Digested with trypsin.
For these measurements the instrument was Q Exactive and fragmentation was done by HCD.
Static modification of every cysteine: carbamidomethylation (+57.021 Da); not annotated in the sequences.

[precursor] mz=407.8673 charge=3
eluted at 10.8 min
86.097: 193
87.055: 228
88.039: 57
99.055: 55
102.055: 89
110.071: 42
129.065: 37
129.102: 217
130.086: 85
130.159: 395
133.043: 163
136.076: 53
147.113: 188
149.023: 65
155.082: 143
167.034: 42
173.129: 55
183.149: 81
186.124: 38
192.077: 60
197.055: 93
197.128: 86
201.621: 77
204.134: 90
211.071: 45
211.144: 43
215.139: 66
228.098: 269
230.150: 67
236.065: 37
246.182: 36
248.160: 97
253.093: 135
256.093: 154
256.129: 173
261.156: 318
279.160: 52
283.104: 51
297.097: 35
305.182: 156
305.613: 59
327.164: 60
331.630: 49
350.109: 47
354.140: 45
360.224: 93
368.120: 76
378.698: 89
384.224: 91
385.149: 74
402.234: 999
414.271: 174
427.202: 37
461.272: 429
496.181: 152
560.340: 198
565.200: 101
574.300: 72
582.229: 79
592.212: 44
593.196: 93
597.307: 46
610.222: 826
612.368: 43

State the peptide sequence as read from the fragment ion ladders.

The precursor at m/z 407.8673, charge 3+, has a neutral mass of 1220.580 Da.

We read the y series from the C-terminus, starting from water plus a proton (19.018):
y1 147.113: +128.095 = K
y2 248.160: +101.047 = T
y3 305.182: +57.022 = G
y4 402.234: +97.052 = P
y6 612.368: +210.134 = a gap that may be L/I + P (this step gives no order)
Difference between MH+ and the last y ion: 609.22 = an open gap

b series (read from the N-terminus; start 1.007, a proton):
b2 253.093: +252.086 = a gap that may be D + H (this step gives no order)
b3 368.120: +115.027 = D
b4 496.181: +128.061 = Q
b5 610.222: +114.041 = N

These singly charged ions give only part of the sequence: (252.086 Da)DQN(210.134 Da)PGTK.

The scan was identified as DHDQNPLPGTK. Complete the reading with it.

Gap 252.086 -> DH (252.086)
Gap 210.134 -> PL (210.137)
The whole peptide comes to 1220.579 Da, against 1220.580 measured.

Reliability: 0.99
Fragment assignments: 402.234 y4+ | 610.222 b5+ | 87.055 N immonium | 129.102 y1-H2O+ | 86.097 L/I immonium | 147.113 y1+ | 256.129 internal PGT | 305.182 y3+ | 496.181 b4+ | 155.082 internal PG | 253.093 b2+ | 248.160 y2+ | 593.196 b5-NH3+ | 384.224 y4-H2O+ | 130.086 y1-NH3+ | 183.149 internal PL-CO | 582.229 a5+ | 201.621 y4++ | 368.120 b3+ | 230.150 y2-H2O+ | 305.613 b5++ | 88.039 a1+ | 350.109 b3-H2O+ | 354.140 b6++ | 592.212 b5-H2O+ | 612.368 y6+ | 211.144 internal PL | 110.071 H immonium | 297.097 b5-NH3++